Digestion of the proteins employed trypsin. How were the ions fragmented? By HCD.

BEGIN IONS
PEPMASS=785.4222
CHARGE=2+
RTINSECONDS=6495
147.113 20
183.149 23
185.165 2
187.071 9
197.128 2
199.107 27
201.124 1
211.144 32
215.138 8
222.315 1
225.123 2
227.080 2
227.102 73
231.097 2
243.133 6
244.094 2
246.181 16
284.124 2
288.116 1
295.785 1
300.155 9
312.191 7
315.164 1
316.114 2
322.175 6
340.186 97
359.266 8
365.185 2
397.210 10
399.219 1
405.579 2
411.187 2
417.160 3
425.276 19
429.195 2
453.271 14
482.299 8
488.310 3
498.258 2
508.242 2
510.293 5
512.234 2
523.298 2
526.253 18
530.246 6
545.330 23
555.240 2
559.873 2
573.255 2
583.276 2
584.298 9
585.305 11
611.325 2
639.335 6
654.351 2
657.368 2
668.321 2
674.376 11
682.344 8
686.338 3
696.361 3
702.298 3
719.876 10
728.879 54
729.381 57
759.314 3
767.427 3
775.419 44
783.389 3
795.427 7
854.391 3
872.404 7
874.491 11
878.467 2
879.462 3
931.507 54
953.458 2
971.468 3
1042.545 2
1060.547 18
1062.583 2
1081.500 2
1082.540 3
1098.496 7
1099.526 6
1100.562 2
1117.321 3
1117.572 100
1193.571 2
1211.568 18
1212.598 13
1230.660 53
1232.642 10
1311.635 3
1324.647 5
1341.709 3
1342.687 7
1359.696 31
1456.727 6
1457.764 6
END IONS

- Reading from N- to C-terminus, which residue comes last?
  Lysine [K].

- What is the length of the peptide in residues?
  Residues: 15.

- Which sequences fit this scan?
  LPELGEGVTEGELVK (very strong, 99%)

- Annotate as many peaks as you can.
  147.113 = y1; 183.149 = a2; 187.071 = internal GE; 199.107 = internal PE-CO; 201.124 = internal VT; 211.144 = b2; 215.138 = internal EL-CO; 225.123 = internal EL-H2O; 227.102 = internal PE; 231.097 = internal TE; 243.133 = internal EL; 244.094 = internal GEG; 246.181 = y2; 300.155 = internal ELG; 312.191 = a3; 316.114 = internal EGE; 322.175 = b3-H2O; 340.186 = b3; 359.266 = y3; 397.210 = internal PELG; 417.160 = internal TEGE; 425.276 = a4; 429.195 = internal ELGE; 453.271 = b4; 482.299 = a5; 488.310 = y4; 510.293 = b5; 526.253 = internal PELGE; 545.330 = y5; 583.276 = internal PELGEG; 639.335 = b6; 674.376 = y6; 696.361 = b7; 719.876 = y14-H2O++; 728.879 = y14++; 729.381 = y14++ iso1; 767.427 = a8; 775.419 = y7; 795.427 = b8; 874.491 = y8; 878.467 = b9-H2O; 931.507 = y9; 1042.545 = y10-H2O; 1060.547 = y10; 1082.540 = b11; 1100.562 = y11-NH3; 1117.572 = y11; 1193.571 = b12-H2O; 1211.568 = b12; 1230.660 = y12; 1324.647 = b13; 1342.687 = y13-NH3; 1359.696 = y13